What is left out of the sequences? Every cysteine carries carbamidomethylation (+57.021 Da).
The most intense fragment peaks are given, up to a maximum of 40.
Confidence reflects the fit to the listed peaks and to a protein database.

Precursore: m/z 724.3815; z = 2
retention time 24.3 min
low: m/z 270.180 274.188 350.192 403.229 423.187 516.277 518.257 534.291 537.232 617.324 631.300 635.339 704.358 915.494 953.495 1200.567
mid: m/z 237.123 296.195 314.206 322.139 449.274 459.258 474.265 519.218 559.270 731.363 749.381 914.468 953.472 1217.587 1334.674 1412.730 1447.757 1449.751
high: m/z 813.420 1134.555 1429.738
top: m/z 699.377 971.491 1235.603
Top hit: LVTYGTNPQAEVR
Estimated confidence: 99%
Lower-ranked matches: -
PTMs: none; Theoretical neutral mass: 1446.7467 Da; Error: +1.2 ppm; Explained intensity: 85%; Cleavages seen: 10 of 12; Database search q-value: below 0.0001; Source protein: UDP-N-acetylmuramate--L-alanine ligase (murC, B8H086); Observed mass: 1446.748 Da; Order taken from the database: P8-Q9, V12-R13
Labelled peaks:
- y2, 274.188
- b3-H2O, 296.195
- b3, 314.206
- int TYG, 322.139
- y6^2, 350.192
- y3, 403.229
- int TYGT, 423.187
- b4-H2O, 459.258
- y4, 474.265
- b5-H2O, 516.277
- b5, 534.291
- y10-NH3^2, 559.270
- b6-H2O, 617.324
- b6, 635.339
- y6, 699.377
- b7-H2O, 731.363
- b7, 749.381
- y7, 813.420
- y8, 914.468
- y9-H2O, 953.472
- y9, 971.491
- y10, 1134.555
- y11-H2O, 1217.587
- y11, 1235.603
- y12, 1334.674
- p, 1447.757

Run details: The biological material was derived from Caulobacter vibrioides NA1000. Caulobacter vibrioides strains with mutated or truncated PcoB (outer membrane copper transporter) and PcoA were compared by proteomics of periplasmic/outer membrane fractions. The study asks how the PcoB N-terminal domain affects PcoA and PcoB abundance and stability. The protease here was trypsin. Measured on timsTOF Pro.